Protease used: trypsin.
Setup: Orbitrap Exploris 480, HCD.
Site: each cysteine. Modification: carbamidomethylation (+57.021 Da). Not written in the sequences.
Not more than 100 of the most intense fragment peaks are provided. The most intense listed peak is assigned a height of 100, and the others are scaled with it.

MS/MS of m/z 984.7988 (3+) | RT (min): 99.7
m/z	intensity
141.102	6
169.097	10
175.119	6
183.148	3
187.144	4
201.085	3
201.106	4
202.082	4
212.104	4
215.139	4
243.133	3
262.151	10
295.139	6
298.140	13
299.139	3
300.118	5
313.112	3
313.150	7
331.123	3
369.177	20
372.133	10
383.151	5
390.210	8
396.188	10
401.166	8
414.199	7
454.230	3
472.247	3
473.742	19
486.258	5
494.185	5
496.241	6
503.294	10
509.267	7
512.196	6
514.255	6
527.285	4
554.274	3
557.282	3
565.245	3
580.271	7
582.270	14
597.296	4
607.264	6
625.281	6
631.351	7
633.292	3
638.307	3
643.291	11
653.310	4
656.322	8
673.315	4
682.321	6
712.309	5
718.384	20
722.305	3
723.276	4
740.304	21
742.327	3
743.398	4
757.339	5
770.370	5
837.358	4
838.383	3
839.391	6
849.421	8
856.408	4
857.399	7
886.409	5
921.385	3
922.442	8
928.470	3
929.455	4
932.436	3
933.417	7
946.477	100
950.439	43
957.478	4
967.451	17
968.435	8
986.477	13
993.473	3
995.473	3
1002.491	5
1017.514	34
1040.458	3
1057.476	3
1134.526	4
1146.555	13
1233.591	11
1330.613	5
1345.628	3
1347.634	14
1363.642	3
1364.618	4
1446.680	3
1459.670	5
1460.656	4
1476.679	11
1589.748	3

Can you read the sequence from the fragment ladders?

The precursor's neutral mass is 2951.375 Da, given m/z 984.7988 and charge 3+.

Stepping through the y ions from the C-terminus, beginning from water plus a proton (19.018):
y1 175.119: +156.101 = R
y2 262.151: +87.032 = S
y3 390.210: +128.059 = Q
y4 503.294: +113.084 = L/I
y5 631.351: +128.057 = Q
y6 718.384: +87.033 = S
y7 849.421: +131.037 = M
y8 946.477: +97.056 = P
y9 1017.514: +71.037 = A
y10 1146.555: +129.041 = E
y11 1233.591: +87.036 = S
y12 1347.634: +114.043 = N
y13 1476.679: +129.045 = E
y14 1589.748: +113.069 = L/I
Subtracting the last y ion from MH+: 1362.63 = a gap that this step does not resolve

b series read N-terminus first; origin at a proton (1.007):
b2 169.097: +168.090 = possibly A + P (order not shown)
b3 298.140: +129.043 = E
b4 369.177: +71.037 = A
b6 580.271: +211.094 = possibly N + P (order not shown)
b7 740.304: +160.033 = C(+57.02)
b8 837.358: +97.054 = P
b9 950.439: +113.081 = L/I
b11 1134.526: +184.087 = possibly P + S (order not shown)
b13 1363.642: +229.116 = possibly Q + T (order not shown)

Together the steps give [168.090]EA[211.094]CPL[184.087][229.116]LENSEAPMSQLQSR, with each open stretch written as its mass. Read L as L or I.

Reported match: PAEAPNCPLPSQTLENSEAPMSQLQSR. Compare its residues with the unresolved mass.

168.090 = PA (calculated 168.090)
211.094 = PN (calculated 211.096)
184.087 = PS (calculated 184.085)
229.116 = QT (calculated 229.106)
Total: 2951.375 Da calculated, 2951.375 Da from the precursor.

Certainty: secure, 99%
Assignments:
m/z 175.119: y1
m/z 262.151: y2
m/z 390.210: y3
m/z 503.294: y4
m/z 631.351: y5
m/z 718.384: y6
m/z 849.421: y7
m/z 946.477: y8
m/z 473.742: y8^2
m/z 1017.514: y9
m/z 1146.555: y10
m/z 1233.591: y11
m/z 1347.634: y12
m/z 1476.679: y13
m/z 1589.748: y14
m/z 169.097: b2
m/z 298.140: b3
m/z 369.177: b4
m/z 580.271: b6
m/z 740.304: b7
m/z 837.358: b8
m/z 950.439: b9
m/z 1134.526: b11
m/z 1363.642: b13
m/z 928.470: y8-H2O
m/z 929.455: y8-NH3
m/z 1330.613: y12-NH3
m/z 993.473: y18-NH3^2
m/z 723.276: b7-NH3
m/z 932.436: b9-H2O
m/z 933.417: b9-NH3
m/z 1345.628: b13-H2O
m/z 141.102: a2
m/z 712.309: a7
m/z 922.442: a9
m/z 187.144: TL-CO internal
m/z 201.085: AE internal
m/z 202.082: NS internal
m/z 212.104: PN internal
m/z 215.139: TL internal
m/z 243.133: LE internal
m/z 295.139: PSQ-H2O internal
m/z 313.112: ENS-H2O internal
m/z 313.150: PSQ internal
m/z 331.123: ENS internal
m/z 372.133: PNC internal
m/z 414.199: PSQT internal
m/z 527.285: PSQTL internal
m/z 582.270: PNCPL internal
m/z 656.322: PSQTLE internal